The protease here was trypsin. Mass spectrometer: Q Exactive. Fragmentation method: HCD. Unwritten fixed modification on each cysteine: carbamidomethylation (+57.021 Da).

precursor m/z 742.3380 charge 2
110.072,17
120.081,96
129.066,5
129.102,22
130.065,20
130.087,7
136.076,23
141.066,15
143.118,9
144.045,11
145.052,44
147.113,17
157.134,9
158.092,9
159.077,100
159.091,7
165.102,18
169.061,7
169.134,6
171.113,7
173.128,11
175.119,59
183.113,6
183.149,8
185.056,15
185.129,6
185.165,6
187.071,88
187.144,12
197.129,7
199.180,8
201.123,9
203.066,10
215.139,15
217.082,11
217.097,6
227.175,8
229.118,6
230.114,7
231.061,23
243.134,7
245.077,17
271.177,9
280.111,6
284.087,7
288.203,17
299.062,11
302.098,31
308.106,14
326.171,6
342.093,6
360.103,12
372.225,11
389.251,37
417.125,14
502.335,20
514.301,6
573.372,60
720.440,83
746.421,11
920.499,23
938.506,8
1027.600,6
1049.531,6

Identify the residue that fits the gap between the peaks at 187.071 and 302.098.
Difference 115.027, in line with aspartate (D) (residue mass 115.027).

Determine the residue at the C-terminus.
R (arginine).

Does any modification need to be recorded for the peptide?
Yes. To be listed: dioxidation on W6.

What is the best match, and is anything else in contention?
DADDEW[Dioxidation]FALTLR
Conf.: 90%
Could also be: none close

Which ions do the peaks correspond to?
175.119 is y(1)+ | 288.203 is y(2)+ | 389.251 is y(3)+ | 502.335 is y(4)+ | 573.372 is y(5)+ | 720.440 is y(6)+ | 938.506 is y(7)+ | 187.071 is b(2)+ | 302.098 is b(3)+ | 417.125 is b(4)+ | 158.092 is y(1)-NH3+ | 271.177 is y(2)-NH3+ | 372.225 is y(3)-NH3+ | 920.499 is y(7)-H2O+ | 169.061 is b(2)-H2O+ | 284.087 is b(3)-H2O+ | 159.077 is a(2)+ | 157.134 is AL-CO internal | 185.129 is AL internal | 187.144 is LT-CO internal | 197.129 is LT-H2O internal | 203.066 is DD-CO internal | 215.139 is LT internal | 217.082 is DE-CO internal | 231.061 is DD internal | 245.077 is DE internal | 342.093 is DDE-H2O internal | 360.103 is DDE internal | 120.081 is immonium F | 159.091 is immonium W

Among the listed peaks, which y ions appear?
y1, y2, y3, y4, y5, y6 and y7.

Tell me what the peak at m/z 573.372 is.
Ion: y(5)+. m/z: 573.372. Corresponds to the last 5 residues (ALTLR), charge 1+.